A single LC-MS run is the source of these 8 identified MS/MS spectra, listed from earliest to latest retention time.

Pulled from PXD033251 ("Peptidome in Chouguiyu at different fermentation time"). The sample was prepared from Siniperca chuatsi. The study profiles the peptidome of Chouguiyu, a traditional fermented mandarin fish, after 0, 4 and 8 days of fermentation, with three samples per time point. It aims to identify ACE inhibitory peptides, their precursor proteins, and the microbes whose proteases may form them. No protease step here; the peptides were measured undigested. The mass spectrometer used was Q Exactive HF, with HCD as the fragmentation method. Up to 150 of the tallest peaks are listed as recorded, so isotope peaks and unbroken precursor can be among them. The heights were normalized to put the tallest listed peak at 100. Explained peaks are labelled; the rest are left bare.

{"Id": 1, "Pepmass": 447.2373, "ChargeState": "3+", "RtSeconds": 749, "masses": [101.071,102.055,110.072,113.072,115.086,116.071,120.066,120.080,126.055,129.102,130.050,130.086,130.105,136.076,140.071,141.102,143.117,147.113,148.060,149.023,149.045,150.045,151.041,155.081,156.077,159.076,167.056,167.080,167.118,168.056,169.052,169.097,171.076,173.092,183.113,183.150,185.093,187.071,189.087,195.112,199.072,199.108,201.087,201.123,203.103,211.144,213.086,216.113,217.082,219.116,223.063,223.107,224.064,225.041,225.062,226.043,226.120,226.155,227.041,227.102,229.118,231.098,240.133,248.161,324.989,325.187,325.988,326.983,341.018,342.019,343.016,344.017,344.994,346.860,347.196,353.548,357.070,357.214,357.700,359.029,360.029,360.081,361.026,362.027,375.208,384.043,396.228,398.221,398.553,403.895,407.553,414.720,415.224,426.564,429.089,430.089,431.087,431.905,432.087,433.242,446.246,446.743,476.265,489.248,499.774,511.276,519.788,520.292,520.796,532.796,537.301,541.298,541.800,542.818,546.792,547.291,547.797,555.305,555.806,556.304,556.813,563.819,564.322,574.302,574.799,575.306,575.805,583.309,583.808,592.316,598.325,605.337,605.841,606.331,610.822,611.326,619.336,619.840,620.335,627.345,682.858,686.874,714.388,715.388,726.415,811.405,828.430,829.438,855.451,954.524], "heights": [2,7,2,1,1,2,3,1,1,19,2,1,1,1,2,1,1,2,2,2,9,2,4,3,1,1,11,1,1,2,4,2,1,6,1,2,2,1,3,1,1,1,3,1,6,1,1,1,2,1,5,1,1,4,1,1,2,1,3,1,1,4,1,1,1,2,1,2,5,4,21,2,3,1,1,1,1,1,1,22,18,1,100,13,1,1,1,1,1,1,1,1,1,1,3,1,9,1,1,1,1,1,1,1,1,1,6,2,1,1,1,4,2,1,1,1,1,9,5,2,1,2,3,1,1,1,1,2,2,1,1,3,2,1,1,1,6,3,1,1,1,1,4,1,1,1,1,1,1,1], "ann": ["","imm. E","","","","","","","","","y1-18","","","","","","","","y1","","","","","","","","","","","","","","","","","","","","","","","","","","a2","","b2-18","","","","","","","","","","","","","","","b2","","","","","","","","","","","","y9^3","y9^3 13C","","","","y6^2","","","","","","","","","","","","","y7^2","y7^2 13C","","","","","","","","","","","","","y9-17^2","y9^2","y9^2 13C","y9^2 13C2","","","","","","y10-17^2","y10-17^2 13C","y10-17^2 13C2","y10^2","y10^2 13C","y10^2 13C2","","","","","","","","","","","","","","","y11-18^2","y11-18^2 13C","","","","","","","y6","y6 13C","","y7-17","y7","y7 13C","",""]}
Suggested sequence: TEAPLNPKANRE
Estimated confidence: fairly high, 90%
Matched intensity: 14%
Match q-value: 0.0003
Observed mass: 1338.690 Da

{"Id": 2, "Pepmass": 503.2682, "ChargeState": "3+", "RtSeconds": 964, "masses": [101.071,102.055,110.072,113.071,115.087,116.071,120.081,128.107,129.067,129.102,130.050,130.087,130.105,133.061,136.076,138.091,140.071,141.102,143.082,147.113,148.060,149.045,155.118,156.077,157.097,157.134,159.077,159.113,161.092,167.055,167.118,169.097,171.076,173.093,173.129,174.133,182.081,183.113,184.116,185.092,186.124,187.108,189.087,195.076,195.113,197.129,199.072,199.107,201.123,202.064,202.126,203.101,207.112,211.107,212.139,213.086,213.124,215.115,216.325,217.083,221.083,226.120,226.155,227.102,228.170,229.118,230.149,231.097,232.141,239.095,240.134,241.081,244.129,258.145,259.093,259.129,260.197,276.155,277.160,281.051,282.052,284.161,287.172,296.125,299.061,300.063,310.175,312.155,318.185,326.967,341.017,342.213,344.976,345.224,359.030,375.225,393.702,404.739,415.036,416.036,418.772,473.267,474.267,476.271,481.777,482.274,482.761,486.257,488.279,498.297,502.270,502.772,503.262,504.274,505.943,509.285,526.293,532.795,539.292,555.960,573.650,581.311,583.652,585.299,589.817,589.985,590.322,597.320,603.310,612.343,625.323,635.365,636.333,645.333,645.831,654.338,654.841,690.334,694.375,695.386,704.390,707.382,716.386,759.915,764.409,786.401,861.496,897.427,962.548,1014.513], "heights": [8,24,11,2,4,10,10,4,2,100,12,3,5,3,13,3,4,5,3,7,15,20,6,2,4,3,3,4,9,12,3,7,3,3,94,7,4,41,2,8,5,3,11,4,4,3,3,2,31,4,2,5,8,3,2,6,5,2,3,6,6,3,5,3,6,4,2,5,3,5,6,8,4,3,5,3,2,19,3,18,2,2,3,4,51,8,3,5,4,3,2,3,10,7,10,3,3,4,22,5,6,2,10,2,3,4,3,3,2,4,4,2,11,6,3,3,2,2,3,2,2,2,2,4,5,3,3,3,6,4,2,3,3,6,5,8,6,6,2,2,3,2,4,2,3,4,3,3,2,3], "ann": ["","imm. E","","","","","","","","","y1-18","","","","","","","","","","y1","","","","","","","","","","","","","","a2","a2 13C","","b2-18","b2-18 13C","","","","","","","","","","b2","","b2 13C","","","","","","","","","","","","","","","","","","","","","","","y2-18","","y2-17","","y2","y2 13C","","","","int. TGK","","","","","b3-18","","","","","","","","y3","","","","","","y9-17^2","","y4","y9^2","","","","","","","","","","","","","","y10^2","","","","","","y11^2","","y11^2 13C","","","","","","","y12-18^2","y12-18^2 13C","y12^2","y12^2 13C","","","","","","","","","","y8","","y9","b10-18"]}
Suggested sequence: TVETDTGKTVTVKE
Estimated confidence: fairly high, 90%
Matched intensity: 30%
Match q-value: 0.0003
Observed mass: 1506.783 Da

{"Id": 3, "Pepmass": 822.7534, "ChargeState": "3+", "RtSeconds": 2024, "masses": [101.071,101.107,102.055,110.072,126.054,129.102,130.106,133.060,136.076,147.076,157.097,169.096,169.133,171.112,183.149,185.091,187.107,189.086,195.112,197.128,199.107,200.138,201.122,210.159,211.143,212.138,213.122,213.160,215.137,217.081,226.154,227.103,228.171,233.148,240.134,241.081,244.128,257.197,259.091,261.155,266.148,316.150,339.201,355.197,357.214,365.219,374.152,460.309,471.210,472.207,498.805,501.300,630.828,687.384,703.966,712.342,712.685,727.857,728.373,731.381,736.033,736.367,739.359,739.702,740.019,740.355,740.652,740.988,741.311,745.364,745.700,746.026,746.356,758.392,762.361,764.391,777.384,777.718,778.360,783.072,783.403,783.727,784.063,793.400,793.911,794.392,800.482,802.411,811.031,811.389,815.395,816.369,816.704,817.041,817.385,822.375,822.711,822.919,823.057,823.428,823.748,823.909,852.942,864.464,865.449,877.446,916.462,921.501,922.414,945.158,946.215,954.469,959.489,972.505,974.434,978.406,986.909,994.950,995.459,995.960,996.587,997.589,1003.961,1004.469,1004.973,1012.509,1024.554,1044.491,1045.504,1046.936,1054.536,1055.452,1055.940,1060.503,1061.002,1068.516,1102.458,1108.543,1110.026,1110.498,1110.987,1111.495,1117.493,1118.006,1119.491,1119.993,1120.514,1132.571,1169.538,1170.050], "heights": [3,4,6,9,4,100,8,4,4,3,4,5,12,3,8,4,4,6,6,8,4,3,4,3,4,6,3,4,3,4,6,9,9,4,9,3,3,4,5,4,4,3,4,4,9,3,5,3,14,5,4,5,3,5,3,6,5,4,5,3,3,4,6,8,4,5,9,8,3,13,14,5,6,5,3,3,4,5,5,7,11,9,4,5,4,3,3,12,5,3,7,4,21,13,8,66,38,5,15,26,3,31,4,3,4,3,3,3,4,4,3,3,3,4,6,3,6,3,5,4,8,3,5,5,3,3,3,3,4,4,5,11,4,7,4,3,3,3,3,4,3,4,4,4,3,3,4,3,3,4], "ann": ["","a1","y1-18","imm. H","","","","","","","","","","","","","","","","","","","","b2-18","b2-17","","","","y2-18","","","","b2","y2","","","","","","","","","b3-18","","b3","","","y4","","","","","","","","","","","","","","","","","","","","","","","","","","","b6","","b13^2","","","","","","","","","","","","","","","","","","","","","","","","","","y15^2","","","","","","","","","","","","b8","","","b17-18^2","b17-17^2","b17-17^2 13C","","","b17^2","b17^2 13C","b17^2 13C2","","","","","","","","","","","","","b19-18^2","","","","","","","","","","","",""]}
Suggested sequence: KVEEEFPDLSKHNNHMAKVLT
Estimated confidence: fairly high, 90%
Matched intensity: 10%
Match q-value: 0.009
Observed mass: 2465.238 Da

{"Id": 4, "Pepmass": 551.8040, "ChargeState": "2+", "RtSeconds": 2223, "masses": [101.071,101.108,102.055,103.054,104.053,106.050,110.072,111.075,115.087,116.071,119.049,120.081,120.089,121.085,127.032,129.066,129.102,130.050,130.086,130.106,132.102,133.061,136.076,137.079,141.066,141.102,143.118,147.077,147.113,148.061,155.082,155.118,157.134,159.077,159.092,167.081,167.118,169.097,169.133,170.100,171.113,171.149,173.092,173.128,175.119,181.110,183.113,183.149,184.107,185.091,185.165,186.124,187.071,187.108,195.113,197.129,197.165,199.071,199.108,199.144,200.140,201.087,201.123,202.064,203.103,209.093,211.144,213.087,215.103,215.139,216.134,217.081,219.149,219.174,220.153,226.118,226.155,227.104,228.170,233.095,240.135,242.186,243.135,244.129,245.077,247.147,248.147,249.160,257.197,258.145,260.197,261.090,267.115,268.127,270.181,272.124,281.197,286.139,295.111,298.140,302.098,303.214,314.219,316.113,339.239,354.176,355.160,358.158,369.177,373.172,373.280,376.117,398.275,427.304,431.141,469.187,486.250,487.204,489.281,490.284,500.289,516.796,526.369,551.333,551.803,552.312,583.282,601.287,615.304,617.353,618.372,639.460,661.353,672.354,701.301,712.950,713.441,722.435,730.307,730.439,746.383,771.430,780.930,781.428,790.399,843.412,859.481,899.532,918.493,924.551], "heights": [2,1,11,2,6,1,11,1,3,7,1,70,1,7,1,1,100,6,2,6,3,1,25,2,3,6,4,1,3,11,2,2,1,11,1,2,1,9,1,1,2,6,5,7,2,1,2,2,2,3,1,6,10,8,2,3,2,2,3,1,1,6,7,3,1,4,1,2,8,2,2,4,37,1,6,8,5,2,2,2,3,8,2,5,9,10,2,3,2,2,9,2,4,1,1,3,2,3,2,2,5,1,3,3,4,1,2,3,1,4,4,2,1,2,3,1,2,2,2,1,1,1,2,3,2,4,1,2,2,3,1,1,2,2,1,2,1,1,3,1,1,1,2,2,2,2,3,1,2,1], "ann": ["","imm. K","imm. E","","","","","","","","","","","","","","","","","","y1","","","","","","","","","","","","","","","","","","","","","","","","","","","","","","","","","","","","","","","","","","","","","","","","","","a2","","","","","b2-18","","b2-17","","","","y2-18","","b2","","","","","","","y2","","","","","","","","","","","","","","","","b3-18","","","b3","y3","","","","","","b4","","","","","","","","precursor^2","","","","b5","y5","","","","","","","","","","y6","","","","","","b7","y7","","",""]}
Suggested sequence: DKEIEDLKI
Estimated confidence: fairly high, 90%
Matched intensity: 11%
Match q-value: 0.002
Observed mass: 1101.593 Da

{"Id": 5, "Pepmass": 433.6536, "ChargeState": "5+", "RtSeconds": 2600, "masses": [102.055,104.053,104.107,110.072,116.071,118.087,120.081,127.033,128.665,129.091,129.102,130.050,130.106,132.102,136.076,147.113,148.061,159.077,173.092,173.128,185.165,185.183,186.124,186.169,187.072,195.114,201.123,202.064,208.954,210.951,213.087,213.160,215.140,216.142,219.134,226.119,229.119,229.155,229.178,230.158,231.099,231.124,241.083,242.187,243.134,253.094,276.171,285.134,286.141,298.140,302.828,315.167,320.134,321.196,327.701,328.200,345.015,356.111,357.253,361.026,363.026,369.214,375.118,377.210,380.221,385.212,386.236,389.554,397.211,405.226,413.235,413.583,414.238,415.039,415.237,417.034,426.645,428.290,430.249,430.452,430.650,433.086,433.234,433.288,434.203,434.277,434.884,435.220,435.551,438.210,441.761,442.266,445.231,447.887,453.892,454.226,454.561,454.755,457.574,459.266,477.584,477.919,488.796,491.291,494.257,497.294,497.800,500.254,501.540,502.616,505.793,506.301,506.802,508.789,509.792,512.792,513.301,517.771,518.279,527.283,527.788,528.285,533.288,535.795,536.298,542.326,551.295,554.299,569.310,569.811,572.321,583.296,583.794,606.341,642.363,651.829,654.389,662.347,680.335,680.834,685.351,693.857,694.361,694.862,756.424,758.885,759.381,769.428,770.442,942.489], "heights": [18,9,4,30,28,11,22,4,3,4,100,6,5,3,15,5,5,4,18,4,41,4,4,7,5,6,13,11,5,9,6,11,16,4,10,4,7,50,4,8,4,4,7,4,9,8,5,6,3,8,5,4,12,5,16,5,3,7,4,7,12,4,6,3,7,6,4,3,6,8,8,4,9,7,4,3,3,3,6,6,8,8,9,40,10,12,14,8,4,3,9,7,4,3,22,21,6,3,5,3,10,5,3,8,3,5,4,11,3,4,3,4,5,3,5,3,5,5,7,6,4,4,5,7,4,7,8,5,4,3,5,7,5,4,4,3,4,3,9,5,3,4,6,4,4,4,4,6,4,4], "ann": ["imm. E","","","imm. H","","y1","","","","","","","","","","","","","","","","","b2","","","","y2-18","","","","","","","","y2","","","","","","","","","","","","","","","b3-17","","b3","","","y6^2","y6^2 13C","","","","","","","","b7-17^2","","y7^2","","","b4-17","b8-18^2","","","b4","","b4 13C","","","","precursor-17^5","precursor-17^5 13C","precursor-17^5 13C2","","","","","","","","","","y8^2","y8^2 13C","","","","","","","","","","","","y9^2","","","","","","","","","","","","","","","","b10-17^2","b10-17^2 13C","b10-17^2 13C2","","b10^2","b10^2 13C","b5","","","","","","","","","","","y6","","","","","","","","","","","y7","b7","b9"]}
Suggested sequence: KGEVKVEGDKLVIDGHKITV
Estimated confidence: high, 99%
Matched intensity: 20%
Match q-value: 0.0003
Observed mass: 2163.232 Da

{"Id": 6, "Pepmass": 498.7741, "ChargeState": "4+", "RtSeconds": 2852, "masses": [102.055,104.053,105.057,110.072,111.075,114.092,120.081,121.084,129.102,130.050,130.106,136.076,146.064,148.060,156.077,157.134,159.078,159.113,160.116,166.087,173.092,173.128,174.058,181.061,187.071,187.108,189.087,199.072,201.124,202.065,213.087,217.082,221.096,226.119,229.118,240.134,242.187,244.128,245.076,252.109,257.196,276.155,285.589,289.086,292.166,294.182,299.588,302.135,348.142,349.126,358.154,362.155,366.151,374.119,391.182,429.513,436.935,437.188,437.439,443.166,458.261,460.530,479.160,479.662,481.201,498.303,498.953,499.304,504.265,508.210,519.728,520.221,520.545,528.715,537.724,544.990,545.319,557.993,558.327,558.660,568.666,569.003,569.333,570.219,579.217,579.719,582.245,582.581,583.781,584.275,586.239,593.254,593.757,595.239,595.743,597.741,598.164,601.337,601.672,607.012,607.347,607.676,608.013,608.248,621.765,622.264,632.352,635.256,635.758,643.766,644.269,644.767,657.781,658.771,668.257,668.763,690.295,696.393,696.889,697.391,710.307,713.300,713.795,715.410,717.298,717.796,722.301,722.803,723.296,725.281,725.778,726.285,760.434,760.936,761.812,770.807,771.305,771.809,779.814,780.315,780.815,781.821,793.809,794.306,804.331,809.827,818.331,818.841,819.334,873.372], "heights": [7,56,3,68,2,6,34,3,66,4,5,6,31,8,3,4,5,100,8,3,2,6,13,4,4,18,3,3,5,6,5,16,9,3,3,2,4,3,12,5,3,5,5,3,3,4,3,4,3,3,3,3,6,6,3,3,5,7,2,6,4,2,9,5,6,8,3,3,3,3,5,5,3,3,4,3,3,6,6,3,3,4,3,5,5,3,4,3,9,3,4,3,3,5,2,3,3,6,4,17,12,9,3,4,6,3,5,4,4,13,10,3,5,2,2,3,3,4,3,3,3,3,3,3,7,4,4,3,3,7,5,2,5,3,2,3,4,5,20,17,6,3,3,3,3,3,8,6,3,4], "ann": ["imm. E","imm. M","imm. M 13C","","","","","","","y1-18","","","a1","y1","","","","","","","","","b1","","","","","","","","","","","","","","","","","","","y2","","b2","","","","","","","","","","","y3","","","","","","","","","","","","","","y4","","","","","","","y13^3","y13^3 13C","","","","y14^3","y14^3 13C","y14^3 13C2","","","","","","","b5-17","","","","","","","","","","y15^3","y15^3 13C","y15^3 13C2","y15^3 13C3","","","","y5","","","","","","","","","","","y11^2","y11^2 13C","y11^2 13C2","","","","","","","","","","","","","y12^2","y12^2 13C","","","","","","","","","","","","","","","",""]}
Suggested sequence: (ac)-MDAIKKKMQMLKLDKE
Estimated confidence: high, 99%
Matched intensity: 21%
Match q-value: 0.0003
Observed mass: 1991.067 Da

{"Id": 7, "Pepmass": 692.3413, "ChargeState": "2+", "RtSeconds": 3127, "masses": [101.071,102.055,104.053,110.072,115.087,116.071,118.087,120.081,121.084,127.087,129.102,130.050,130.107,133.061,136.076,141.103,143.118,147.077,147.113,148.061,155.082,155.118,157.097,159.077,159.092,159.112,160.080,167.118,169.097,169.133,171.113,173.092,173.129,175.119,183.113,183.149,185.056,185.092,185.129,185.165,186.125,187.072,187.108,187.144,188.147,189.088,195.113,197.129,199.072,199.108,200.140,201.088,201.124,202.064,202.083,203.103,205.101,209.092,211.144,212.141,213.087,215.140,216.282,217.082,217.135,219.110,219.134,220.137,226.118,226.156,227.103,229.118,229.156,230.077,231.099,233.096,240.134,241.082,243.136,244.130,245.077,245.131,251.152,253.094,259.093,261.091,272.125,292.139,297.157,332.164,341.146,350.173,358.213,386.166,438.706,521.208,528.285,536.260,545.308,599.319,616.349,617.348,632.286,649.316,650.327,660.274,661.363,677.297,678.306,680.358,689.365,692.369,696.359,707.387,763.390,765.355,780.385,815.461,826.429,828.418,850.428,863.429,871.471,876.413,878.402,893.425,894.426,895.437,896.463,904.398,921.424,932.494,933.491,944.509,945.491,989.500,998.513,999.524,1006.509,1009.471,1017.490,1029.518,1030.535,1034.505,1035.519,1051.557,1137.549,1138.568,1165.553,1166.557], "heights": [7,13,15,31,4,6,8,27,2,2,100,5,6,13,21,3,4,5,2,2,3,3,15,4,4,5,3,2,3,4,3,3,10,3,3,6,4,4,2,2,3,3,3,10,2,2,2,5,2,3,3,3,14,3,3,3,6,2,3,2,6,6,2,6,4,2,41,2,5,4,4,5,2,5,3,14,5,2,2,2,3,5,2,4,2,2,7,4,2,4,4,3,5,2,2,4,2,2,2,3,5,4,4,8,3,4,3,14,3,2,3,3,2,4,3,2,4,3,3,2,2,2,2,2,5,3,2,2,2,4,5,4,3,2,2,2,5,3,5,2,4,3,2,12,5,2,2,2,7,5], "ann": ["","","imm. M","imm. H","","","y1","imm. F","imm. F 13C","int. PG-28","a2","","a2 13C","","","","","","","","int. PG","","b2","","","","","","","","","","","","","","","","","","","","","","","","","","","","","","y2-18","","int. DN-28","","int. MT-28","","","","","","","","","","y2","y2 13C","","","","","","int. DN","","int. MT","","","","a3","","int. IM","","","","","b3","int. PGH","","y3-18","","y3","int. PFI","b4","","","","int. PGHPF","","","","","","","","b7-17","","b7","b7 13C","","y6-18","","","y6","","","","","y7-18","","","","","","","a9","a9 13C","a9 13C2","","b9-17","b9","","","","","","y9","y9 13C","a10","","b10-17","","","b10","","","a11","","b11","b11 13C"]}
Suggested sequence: GVDNPGHPFIMTV
Estimated confidence: high, 99%
Matched intensity: 52%
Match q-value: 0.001
Observed mass: 1382.668 Da

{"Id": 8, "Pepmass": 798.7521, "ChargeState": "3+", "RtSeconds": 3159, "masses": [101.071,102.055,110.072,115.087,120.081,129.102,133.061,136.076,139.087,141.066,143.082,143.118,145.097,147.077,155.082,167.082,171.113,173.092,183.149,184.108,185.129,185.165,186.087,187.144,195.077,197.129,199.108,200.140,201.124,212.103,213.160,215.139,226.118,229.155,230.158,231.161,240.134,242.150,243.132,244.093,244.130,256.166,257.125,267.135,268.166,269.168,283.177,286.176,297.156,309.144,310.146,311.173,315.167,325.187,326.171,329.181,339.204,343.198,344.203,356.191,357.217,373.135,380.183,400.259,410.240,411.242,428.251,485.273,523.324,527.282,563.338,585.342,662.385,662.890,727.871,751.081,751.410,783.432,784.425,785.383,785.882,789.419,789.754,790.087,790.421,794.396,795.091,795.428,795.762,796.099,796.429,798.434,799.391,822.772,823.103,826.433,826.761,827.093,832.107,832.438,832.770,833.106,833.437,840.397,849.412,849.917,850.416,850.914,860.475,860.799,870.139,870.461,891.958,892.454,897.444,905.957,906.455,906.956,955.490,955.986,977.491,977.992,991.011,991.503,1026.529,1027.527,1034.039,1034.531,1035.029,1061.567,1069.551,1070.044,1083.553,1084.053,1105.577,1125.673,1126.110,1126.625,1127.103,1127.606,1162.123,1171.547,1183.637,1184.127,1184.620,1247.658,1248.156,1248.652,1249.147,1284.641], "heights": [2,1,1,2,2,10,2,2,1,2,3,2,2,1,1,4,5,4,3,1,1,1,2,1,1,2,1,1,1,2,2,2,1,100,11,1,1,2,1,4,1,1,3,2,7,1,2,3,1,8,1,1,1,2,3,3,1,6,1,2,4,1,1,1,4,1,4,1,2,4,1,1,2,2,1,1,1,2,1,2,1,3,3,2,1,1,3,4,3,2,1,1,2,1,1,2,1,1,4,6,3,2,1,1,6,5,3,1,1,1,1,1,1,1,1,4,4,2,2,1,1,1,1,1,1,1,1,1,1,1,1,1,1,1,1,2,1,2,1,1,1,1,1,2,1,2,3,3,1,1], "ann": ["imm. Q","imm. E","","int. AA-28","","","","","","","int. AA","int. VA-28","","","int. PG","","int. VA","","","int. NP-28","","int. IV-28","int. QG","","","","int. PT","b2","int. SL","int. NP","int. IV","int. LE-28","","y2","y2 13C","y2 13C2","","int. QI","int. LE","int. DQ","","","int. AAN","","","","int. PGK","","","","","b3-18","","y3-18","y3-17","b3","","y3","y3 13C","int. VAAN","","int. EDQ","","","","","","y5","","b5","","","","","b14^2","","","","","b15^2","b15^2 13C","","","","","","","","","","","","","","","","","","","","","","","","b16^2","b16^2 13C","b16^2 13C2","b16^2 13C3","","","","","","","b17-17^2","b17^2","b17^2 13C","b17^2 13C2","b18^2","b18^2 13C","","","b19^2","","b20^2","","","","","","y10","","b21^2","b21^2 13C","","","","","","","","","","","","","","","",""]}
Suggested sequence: KAEPTPGKMQGSLEDQIVAANPL
Estimated confidence: high, 99%
Matched intensity: 53%
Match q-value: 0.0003
Observed mass: 2393.234 Da